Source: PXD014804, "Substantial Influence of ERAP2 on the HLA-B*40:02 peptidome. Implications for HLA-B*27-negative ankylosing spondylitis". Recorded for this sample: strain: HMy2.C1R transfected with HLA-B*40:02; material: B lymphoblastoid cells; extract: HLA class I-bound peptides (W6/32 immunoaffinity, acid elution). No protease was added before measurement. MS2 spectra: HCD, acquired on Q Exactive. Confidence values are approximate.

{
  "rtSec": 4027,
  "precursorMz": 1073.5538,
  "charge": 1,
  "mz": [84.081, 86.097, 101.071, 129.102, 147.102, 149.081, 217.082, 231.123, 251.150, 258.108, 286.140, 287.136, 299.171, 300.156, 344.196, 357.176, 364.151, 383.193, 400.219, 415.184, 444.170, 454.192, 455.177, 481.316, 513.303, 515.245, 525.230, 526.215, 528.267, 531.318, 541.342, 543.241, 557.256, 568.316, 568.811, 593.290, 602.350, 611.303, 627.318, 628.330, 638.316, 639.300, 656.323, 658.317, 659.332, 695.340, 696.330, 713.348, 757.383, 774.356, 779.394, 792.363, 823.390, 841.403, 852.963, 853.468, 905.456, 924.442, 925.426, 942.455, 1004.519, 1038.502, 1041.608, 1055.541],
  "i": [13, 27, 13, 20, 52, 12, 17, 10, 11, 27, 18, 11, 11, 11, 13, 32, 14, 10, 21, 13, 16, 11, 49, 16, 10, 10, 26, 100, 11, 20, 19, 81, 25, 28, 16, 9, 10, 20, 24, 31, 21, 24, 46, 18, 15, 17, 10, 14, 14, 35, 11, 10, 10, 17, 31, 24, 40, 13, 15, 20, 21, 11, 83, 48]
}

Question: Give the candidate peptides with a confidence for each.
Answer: QEVDAIGQTL (confidence 0.90)

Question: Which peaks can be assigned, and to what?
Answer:
526.22  b(5)-NH3
543.24  b(5)
1055.54  parent-H2O
656.32  b(6)
357.18  b(3)
628.33  a(6)
86.10  immonium L/I
258.11  b(2)
525.23  b(5)-H2O
639.30  b(6)-NH3
638.32  b(6)-H2O
400.22  y(4)-H2O
531.32  y(5)
942.46  b(9)
286.14  internal VDA
695.34  b(7)-H2O
841.40  b(8)
925.43  b(9)-NH3
713.35  b(7)
101.07  a(1)
924.44  b(9)-H2O
415.18  internal EVDA
300.16  internal DAI
287.14  internal GQT
299.17  internal IGQ
823.39  b(8)-H2O
513.30  y(5)-H2O
602.35  y(6)
515.25  a(5)

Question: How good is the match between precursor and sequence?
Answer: The error is +6.0 ppm relative to the theoretical m/z of 1073.5473.

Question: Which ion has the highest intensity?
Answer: m/z 526.215: b(5)-NH3, the first 5 residues (QEVDA), charge 1+ after loss of ammonia.

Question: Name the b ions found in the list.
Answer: b2, b3, b5, b6, b7, b8 and b9.